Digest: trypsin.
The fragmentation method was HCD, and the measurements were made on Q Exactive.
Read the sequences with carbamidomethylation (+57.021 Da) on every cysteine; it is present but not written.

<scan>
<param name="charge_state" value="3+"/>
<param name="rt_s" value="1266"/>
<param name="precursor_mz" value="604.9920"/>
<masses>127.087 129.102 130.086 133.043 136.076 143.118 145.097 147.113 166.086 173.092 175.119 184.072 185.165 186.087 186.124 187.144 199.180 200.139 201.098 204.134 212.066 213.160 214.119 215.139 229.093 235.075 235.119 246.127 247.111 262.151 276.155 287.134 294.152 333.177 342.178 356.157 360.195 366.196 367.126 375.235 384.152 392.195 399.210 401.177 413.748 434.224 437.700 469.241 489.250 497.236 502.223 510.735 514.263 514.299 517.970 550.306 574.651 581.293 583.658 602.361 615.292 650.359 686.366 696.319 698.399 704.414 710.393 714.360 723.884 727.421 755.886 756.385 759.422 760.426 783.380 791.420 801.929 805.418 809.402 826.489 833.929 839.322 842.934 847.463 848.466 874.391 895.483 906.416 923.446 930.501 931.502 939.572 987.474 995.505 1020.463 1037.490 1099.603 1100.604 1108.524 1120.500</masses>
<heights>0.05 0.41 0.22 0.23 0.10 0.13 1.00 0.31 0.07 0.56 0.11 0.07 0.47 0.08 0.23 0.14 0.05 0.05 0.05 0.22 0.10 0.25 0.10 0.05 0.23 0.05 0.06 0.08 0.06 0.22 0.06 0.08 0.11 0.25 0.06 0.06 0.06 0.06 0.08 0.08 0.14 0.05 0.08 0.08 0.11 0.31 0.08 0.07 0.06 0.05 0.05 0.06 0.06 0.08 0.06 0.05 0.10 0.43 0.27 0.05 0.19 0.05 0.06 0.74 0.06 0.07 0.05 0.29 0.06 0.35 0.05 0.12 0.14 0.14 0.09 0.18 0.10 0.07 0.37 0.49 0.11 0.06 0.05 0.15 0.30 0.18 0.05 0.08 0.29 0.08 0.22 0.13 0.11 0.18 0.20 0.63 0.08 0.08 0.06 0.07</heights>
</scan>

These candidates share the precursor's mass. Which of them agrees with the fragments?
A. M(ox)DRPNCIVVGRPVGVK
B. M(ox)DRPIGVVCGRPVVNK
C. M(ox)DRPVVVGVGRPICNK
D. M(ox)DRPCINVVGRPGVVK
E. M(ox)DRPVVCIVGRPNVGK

E, M(ox)DRPVVCIVGRPNVGK. b and y ion matches: 3 for A, 2 for B, 6 for C, 2 for D and 17 for E.

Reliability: near certain
Marked peaks: y1-18 = 129.102 | y1-17 = 130.086 | Imm-C(cam) = 133.043 | y1 = 147.113 | y2-18 = 186.124 | y2 = 204.134 | a2 = 235.075 | y8^2 = 413.748 | b7^2 = 437.700 | y5 = 514.299 | y10^2 = 550.306 | parent-64^3 = 583.658 | b5 = 615.292 | b6-64 = 650.359 | a6 = 686.366 | y7-17 = 710.393 | b6 = 714.360 | y7 = 727.421 | b13^2 = 755.886 | b14^2 = 805.418 | y8 = 826.489 | b15^2 = 833.929 | b7 = 874.391 | y9 = 939.572 | b8 = 987.474 | y10 = 1099.603 | y10 13C = 1100.604